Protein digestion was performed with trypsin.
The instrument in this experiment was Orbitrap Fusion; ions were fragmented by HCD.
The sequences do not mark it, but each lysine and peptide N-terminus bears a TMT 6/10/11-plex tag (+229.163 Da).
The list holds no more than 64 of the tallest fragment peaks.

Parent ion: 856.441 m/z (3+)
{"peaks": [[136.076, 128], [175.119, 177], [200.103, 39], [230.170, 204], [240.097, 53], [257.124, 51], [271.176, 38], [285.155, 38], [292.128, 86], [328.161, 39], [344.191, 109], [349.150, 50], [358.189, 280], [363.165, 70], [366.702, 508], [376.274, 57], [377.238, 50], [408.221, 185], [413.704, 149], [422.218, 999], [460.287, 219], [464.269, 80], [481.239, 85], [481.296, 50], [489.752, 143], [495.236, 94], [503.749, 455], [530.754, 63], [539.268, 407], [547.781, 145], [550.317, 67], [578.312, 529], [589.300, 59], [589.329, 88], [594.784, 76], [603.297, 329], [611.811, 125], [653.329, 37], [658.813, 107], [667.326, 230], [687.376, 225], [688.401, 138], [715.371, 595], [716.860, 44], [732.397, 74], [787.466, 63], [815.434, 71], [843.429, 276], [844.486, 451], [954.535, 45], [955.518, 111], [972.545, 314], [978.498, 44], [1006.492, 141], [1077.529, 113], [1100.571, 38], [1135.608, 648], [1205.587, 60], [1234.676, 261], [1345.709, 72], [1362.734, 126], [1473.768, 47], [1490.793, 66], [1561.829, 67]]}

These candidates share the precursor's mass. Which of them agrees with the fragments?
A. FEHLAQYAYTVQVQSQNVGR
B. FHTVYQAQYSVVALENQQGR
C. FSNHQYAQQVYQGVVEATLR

The answer is C. Matched b and y ions per candidate: 3 for A, 2 for B and 27 for C.

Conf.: 99%
Ions assigned:
136.076: immonium Y
175.119: y1
200.103: internal-AQ
230.170: whole tag
257.124: internal-QQ
271.176: y2-NH3
285.155: internal-QGV
292.128: internal-QY
328.161: internal-AQQ
349.150: internal-YQG
358.189: b4²⁺
363.165: internal-QYA
377.238: b1
413.704: b5-NH3²⁺
422.218: b5²⁺
460.287: y4
464.269: b2
495.236: b6-NH3²⁺
503.749: b6²⁺
530.754: b7-NH3²⁺
539.268: b7²⁺
550.317: a3
578.312: b3
589.329: y5
594.784: b8-NH3²⁺
603.297: b8²⁺
658.813: b9-NH3²⁺
667.326: b9²⁺
687.376: a4
688.401: y6
715.371: b4
716.860: b10²⁺
787.466: y7
815.434: a5
843.429: b5
844.486: y8
954.535: y9-H2O
955.518: y9-NH3
972.545: y9
978.498: a6
1006.492: b6
1077.529: b7
1135.608: y10
1205.587: b8
1234.676: y11
1345.709: y12-NH3
1362.734: y12
1473.768: y13-NH3
1490.793: y13
1561.829: y14